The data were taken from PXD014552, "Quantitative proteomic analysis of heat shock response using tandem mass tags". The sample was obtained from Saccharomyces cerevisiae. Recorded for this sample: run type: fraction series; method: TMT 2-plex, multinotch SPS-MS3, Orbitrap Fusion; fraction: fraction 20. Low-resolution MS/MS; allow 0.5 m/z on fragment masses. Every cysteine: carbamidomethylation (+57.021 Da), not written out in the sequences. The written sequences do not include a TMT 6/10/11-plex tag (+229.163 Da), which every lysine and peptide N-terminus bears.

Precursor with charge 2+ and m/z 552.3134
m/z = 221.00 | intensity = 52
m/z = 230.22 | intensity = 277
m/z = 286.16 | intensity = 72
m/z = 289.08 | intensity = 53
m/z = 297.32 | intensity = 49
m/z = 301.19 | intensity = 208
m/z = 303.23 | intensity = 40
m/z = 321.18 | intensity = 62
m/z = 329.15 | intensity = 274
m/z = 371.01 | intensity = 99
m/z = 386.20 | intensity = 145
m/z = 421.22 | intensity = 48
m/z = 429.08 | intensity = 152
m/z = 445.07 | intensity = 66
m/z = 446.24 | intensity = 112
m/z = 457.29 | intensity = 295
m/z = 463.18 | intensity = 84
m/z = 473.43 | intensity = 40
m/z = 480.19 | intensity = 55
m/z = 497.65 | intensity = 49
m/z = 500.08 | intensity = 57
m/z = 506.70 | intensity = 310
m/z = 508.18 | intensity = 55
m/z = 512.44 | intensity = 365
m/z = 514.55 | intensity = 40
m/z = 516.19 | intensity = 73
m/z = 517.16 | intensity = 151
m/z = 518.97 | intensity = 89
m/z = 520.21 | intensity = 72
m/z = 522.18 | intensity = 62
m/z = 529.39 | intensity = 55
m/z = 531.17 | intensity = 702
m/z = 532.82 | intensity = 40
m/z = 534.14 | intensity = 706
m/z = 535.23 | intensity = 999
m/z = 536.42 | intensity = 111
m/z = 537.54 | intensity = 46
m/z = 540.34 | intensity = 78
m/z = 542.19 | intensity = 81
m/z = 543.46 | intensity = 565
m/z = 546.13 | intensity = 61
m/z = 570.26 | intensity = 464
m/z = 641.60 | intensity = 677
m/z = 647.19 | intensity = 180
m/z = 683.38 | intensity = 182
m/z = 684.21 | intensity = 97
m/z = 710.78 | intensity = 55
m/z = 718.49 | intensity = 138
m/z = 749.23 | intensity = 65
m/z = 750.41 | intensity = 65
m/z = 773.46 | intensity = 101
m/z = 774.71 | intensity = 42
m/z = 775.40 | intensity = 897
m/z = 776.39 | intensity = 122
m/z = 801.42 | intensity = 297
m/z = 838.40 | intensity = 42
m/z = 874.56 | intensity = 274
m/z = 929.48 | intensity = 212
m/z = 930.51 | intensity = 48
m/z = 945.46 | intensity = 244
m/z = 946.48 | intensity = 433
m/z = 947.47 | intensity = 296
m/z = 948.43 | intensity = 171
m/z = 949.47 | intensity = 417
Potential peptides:
1) VGALACQR, 0.99
Modifications: only the fixed ones
Share of listed intensity explained: 48%
Bonds covered: 7 of 7
From protein: Putative alanyl-tRNA editing protein alaX (YNL040W, P53960)
Protein's organism: Saccharomyces cerevisiae
Order taken from the database: none
Fragment matches:
y7	775.40
y4	534.14
b5	641.60
p-H2O(2+)	543.46
b4	570.26
b6	801.42
b3	457.29
b1	329.15
b7	929.48
a1	301.19
y5	647.19
a3	429.08
y4-NH3	517.16
b2	386.20
y6	718.49
y7 13C	776.39
y3-NH3	446.24
a6	773.46
y3	463.18
y4-H2O	516.19
y2-NH3	286.16
b7 13C	930.51
y2	303.23